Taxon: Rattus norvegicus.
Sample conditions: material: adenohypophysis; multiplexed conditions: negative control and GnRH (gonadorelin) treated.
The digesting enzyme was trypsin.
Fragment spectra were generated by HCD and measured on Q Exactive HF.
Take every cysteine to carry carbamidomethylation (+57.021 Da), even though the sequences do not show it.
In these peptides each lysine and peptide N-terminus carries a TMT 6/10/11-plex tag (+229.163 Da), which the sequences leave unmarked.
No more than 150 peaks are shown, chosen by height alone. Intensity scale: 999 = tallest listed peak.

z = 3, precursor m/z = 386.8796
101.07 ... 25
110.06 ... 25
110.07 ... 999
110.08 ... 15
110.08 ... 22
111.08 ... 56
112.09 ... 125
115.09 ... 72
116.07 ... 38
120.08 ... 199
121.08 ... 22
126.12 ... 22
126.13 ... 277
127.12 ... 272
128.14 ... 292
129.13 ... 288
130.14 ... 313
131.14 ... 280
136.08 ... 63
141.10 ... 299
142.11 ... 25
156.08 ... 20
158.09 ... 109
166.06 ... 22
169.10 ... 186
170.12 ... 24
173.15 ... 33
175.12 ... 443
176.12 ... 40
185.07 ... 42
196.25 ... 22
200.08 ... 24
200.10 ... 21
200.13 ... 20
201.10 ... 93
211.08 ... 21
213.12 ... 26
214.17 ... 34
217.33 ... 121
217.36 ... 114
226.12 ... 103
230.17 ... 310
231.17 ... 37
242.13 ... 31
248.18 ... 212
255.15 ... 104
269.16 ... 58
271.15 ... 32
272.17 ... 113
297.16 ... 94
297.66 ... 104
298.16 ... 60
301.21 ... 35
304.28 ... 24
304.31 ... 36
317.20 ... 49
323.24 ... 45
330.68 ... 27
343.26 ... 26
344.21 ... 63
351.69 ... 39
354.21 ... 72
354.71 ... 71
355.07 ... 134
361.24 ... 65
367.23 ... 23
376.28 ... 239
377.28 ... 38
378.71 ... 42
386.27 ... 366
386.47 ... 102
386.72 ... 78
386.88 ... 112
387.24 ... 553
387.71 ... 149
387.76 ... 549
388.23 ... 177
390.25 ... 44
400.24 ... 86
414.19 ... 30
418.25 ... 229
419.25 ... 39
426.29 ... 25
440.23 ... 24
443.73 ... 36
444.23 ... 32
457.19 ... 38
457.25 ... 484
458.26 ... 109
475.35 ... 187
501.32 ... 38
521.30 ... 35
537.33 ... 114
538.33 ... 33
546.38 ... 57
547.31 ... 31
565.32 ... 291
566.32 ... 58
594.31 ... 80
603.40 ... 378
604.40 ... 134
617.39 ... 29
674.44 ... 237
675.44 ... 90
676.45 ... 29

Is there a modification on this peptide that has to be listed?
Modifications to report: none.

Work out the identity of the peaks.
175.12: y1, 272.17: y2, 400.24: y3, 457.25: y4, 594.31: y5, 297.66: y5^2, 317.20: b1, 418.25: b2, 565.32: b3, 351.69: b4^2, 158.09: y1-NH3, 255.15: y2-NH3, 440.23: y4-NH3, 547.31: b3-H2O, 390.25: a2, 537.33: a3, 386.88: precursor^3, 226.12: internal-QP, 101.07: imm(Q), 110.07: imm(H), 112.09: imm(R-NH3), 120.08: imm(F), 230.17: whole tag, 126.12: reporter ion, 126.13: reporter ion, 127.12: reporter ion, 128.14: reporter ion, 129.13: reporter ion, 130.14: reporter ion, 131.14: reporter ion, 111.08: imm(H) iso1, 121.08: imm(F) iso1, 176.12: y1 iso1, 231.17: whole tag iso1, 298.16: y5^2 iso1, 419.25: b2 iso1, 458.26: y4 iso1, 538.33: a3 iso1, 566.32: b3 iso1

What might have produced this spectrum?
STFHGQPR, 0.99

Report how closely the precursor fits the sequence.
Error +2.2 ppm vs. calculated m/z 386.8788.